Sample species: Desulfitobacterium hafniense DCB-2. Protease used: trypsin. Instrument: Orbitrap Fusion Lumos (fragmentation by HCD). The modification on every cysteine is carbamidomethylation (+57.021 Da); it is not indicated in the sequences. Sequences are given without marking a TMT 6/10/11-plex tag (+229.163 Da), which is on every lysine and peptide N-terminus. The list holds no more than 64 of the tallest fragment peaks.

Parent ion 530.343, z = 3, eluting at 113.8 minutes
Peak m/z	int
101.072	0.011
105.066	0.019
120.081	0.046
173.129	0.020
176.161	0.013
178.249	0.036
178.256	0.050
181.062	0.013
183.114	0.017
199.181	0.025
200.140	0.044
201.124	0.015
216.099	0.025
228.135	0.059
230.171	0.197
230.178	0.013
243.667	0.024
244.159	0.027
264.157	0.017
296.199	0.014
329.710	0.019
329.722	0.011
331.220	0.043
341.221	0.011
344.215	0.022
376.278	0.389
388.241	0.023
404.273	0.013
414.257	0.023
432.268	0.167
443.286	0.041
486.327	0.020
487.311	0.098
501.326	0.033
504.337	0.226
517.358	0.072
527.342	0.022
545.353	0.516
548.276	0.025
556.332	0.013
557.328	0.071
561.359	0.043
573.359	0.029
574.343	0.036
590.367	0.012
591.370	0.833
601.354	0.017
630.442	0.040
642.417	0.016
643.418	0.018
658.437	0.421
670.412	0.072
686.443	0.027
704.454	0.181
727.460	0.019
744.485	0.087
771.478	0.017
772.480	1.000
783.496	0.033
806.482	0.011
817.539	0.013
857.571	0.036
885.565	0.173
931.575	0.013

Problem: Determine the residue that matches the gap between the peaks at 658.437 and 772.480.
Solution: Subtraction gives 114.043, which matches the residue mass of asparagine (N) (114.043).

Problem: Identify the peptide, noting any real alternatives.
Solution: TTLLNLLSQK (very strong, 99%)

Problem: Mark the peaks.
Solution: 101.072 (immonium Q); 173.129 (internal LS-CO); 183.114 (internal LS-H2O); 200.140 (internal LN-CO); 201.124 (internal LS); 216.099 (internal SQ); 228.135 (internal LN); 230.171 (cleaved tag); 244.159 (y2-NH3++); 331.220 (b1); 341.221 (internal LLN); 344.215 (y4-NH3++); 376.278 (y1); 404.273 (a2); 414.257 (b2-H2O); 432.268 (b2); 486.327 (y2-H2O); 487.311 (y2-NH3); 504.337 (y2); 517.358 (a3); 527.342 (b3-H2O); 545.353 (b3); 573.359 (y3-H2O); 574.343 (y3-NH3); 591.370 (y3); 630.442 (a4); 658.437 (b4); 686.443 (y4-H2O); 704.454 (y4); 744.485 (a5); 772.480 (b5); 817.539 (y5); 857.571 (a6); 885.565 (b6); 931.575 (y6)
Likely also present: NVNLIFPGQK (3+), giving 443.286 (b2); 557.328 (b3); 561.359 (y3); 670.412 (b4); 783.496 (b5)